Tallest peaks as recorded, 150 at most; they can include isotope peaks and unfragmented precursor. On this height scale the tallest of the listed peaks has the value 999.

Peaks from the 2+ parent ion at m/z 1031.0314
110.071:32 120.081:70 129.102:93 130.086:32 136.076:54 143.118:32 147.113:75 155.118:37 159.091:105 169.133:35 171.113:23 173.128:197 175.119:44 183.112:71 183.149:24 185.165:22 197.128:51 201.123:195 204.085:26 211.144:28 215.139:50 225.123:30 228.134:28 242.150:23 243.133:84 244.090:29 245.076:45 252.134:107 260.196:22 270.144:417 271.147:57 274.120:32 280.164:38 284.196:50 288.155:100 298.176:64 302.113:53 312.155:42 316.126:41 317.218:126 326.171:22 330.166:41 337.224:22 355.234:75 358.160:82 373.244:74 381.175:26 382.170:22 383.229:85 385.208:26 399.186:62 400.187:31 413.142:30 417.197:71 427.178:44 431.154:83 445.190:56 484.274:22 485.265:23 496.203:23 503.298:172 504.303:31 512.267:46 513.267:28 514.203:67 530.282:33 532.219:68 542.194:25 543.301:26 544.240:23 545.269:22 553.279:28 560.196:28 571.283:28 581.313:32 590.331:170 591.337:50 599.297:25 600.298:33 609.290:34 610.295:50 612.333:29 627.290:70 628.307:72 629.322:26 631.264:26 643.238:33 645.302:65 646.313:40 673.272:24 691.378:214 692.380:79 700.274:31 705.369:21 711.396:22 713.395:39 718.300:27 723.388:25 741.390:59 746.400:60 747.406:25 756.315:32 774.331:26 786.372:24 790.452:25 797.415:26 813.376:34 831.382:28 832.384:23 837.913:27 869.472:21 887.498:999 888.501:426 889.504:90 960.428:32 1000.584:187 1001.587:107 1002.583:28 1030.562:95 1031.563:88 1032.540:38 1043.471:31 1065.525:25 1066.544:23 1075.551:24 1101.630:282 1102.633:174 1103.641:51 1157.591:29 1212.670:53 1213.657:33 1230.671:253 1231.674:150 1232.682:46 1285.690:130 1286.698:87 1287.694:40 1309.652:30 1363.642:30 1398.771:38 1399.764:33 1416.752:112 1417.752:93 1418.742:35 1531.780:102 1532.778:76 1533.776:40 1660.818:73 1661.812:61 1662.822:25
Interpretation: LSSIEDWETLPVTSWGIK (confident)
Precursor error: +0.8 ppm | Backbone bonds with an ion: 16 of 17 | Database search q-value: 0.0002 | Organism: Tenebrio molitor
Explained peaks:
887.498 → y8
888.501 → y8 iso1
270.144 → b3-H2O
1101.630 → y10
1230.671 → y11
691.378 → y6
173.128 → a2
201.123 → b2
1000.584 → y9
1102.633 → y10 iso1
503.298 → y4
590.331 → y5
1231.674 → y11 iso1
317.218 → y3
1416.752 → y12
1001.587 → y9 iso1
159.091 → imm. W
1531.780 → y13
288.155 → b3
129.102 → y1-H2O
1417.752 → y12 iso1
889.504 → y8 iso2
383.229 → b4-H2O
243.133 → internal IE
431.154 → internal EDW
358.160 → internal IED
692.380 → y6 iso1
1532.778 → y13 iso1
147.113 → y1
1660.818 → y14
628.307 → internal PVTSWG
183.112 → b2-H2O
417.197 → internal SSIE
298.176 → internal PVT
1661.812 → y14 iso1
271.147 → b3-H2O iso1
445.190 → internal SIED
302.113 → internal DW
1212.670 → y11-H2O
1103.641 → y10 iso2
197.128 → internal PV
591.337 → y5 iso1
215.139 → internal TL
1232.682 → y11 iso2
512.267 → b5-H2O
245.076 → internal ED
312.155 → internal SIE-H2O
330.166 → internal SIE
1533.776 → y13 iso2
280.164 → internal PVT-H2O
169.133 → internal PV-CO
813.376 → b7-H2O
530.282 → b5
143.118 → internal GI-CO
130.086 → y1-NH3
274.120 → internal SW
960.428 → b8
1043.471 → b9-H2O
504.303 → y4 iso1
225.123 → internal IE-H2O
211.144 → internal LP
513.267 → b5-H2O iso1
1002.583 → y9 iso2
560.196 → internal EDWE
831.382 → b7
571.283 → internal PVTSW
385.208 → internal PVTS
1662.822 → y14 iso2
790.452 → y7
183.149 → internal LP-CO
832.384 → b7 iso1
544.240 → internal IEDW
171.113 → internal GI
260.196 → y2

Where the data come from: Taxonomy: Tenebrio molitor. The study profiles the proteomes of adult yellow mealworm gonads to follow reproductive ageing. Ovaries and testes were taken from one eclosion cohort at 1, 20 and 50 days after eclosion: newly emerged adults, peak oviposition and post-peak. The sample: material: ovary; time: 1 days post-eclosion. Enzyme used for proteolysis: trypsin. Fragment spectra were generated by HCD and measured on Q Exactive HF.